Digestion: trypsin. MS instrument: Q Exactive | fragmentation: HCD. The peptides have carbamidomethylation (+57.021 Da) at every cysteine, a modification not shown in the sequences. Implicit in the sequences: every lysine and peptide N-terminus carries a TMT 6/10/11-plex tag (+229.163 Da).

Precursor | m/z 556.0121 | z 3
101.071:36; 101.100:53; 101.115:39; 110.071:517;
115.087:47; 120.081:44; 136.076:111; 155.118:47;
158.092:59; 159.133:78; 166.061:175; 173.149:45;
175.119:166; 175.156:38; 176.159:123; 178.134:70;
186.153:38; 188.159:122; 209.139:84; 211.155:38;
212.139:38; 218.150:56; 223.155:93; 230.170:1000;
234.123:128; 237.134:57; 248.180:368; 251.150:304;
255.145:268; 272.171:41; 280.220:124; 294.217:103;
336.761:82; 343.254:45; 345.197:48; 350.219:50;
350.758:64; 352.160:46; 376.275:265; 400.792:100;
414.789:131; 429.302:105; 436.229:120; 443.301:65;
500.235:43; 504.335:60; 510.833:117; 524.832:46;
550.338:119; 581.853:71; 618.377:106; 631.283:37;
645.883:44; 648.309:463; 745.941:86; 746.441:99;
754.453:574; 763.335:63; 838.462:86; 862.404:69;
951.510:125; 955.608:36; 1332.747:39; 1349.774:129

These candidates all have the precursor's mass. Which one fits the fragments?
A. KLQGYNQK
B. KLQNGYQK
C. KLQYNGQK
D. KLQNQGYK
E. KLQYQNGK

The peptide is KLQGYNQK (A).

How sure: almost certain, 99%
Peak identities: 101.071: imm Q | 136.076: imm Y | 230.170: whole tag | 294.217: b1++ | 350.758: b2++ | 376.275: y1+ | 414.789: b3++ | 443.301: b4++ | 504.335: y2+ | 524.832: b5++ | 550.338: prec-NH3+++ | 581.853: b6++ | 618.377: y3+ | 645.883: b7++ | 838.462: y5+